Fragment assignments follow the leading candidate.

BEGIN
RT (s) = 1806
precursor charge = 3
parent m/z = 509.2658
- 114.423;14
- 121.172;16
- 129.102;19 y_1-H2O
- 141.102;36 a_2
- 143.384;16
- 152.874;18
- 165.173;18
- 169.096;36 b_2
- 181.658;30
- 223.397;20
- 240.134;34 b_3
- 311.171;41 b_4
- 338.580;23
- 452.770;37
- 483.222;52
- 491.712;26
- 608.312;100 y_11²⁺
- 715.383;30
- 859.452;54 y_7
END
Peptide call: PAAAPASTPQKTEEK (0.90)
Modifications: none | Molecular formula: C65H108N18O24 | Calculated mass: 1524.7784 Da | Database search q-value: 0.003 | Order not shown by the fragments: P1-A2, P5-T8, P9-K15

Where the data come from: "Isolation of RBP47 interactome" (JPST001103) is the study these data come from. Source species: Arabidopsis thaliana. Sample conditions: material: leaf; extract: anti-GFP immunoprecipitate, on-bead tryptic digest. Enzyme: trypsin. The instrument in this experiment was LTQ Orbitrap.